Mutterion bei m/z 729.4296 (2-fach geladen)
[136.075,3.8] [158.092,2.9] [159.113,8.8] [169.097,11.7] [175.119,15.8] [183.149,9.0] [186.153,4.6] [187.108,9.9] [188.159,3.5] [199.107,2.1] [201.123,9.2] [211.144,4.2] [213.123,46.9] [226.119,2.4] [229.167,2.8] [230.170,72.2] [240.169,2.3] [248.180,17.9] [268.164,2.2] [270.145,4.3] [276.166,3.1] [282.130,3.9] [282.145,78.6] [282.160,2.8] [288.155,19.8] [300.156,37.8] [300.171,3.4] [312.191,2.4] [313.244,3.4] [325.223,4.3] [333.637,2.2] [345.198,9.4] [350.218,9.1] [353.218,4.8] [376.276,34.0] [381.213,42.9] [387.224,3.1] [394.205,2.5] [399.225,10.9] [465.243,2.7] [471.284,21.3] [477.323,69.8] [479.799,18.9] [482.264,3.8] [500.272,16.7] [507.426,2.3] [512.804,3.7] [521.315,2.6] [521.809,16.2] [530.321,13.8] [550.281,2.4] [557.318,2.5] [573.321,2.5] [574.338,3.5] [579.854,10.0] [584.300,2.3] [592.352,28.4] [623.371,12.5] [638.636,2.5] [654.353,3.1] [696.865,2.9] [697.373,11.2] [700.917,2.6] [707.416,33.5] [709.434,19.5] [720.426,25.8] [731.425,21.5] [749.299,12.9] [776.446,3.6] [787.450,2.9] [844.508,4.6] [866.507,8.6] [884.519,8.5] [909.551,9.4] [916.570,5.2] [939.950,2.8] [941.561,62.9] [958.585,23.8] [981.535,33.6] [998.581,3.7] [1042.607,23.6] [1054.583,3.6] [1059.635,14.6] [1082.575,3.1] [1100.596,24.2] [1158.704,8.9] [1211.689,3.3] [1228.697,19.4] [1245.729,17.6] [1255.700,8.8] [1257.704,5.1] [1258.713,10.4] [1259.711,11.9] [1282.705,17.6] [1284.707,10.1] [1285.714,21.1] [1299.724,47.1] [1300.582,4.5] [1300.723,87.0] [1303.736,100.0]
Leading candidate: [Acetyl]-AVSVTPIRDTK[TMT6plex] - 0.99
PTMs: acetylation on the N-terminus and a TMT 6/10/11-plex tag on K11
Chemical formula: C61[13C]4H113N16[15N]O20
Theoretical neutral mass: 1456.8452 Da
Error: -0.4 ppm
Explained intensity: 60%
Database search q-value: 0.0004
Source protein: Muscleblind-like protein 1 (MBNL1, Q9NR56)
Position in protein: 2-12
Neutral mass: 1456.845 Da
Order taken from the database: A1-V2, P6-R8
Explained peaks:
159.113,int VS-CO
169.097,int VS-H2O
183.149,int PI-CO
187.108,int VS
199.107,int TP
201.123,int VT
211.144,int PI
213.123,b2
230.170,intact tag
270.145,int SVT-H2O
282.145,b3-H2O
288.155,int SVT
300.156,b3
312.191,int TPI
376.276,y1
381.213,b4-H2O
387.224,int VSVT
399.225,b4
471.284,y6-NH3^2+
477.323,y2
479.799,y6^2+
482.264,b5-H2O
500.272,b5
521.315,y7-H2O^2+
521.809,y7-NH3^2+
530.321,y7^2+
574.338,y3-H2O
579.854,y8^2+
592.352,y3
623.371,y9^2+
720.426,prec-H2O^2+
731.425,y4-NH3
844.508,y5-NH3
866.507,b8
941.561,y6-NH3
958.585,y6
981.535,b9
1042.607,y7-NH3
1054.583,a10
1059.635,y7
1082.575,b10
1158.704,y8
1228.697,y9-NH3
1245.729,y9

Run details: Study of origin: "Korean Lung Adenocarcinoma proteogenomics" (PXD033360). The specimen is from Homo sapiens. Experimental condition: material: lung tissue; clinical group: never-smoker lung adenocarcinoma without EGFR or ALK alteration; extract: tryptic peptides, high-pH reversed-phase fraction, global proteome; fraction: 8. enzyme=trypsin. Acquisition details: instrument Q Exactive, fragmentation HCD.